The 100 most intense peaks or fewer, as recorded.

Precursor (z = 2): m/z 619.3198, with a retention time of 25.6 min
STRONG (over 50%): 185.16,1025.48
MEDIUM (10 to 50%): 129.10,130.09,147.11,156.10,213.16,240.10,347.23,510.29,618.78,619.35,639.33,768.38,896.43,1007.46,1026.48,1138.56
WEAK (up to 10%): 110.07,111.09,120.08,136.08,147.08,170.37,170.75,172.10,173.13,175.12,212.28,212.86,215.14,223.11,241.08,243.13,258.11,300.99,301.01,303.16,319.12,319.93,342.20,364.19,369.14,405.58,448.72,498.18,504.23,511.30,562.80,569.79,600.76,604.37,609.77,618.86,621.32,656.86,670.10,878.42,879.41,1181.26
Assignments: 129.10 -> y1-H2O, 130.09 -> y1-NH3, 136.08 -> Imm-Y, 147.11 -> y1, 185.16 -> a2, 213.16 -> b2, 215.14 -> internal LE-CO, 240.10 -> internal EQ-H2O, 243.13 -> internal LE, 258.11 -> internal EQ, 342.20 -> b3, 347.23 -> y2, 364.19 -> internal YK[Lactyl], 448.72 -> y6++, 504.23 -> y7-H2O++, 510.29 -> y3, 511.30 -> y3 13C, 569.79 -> y8++, 621.32 -> y4-H2O, 639.33 -> y4, 768.38 -> y5, 878.42 -> y6-H2O, 879.41 -> y6-NH3, 896.43 -> y6, 1007.46 -> y7-H2O, 1025.48 -> y7, 1026.48 -> y7 13C, 1138.56 -> y8
Likeliest peptide: VLEQEEYK[Lactyl]K, 90%
Mods: lactylation on K8
Molecular formula: C55H88N12O20
Calculated monoisotopic mass: 1236.6238 Da
Explained intensity: 70%
Bonds covered: 8 of 8
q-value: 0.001
Precursor neutral mass: 1236.625 Da
Termini: one end was not made by the enzyme
Order not shown by the fragments: none

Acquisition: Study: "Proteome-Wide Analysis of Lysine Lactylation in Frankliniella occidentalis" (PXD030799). The sample analysed here came from Frankliniella sp. BIOUG14947-G11. Experimental condition: material: whole insect; extract: anti-lactyllysine immunoaffinity enrichment. Enzymatic digestion was performed using trypsin. Spectra were acquired by HCD fragmentation; the instrument was Q Exactive HF.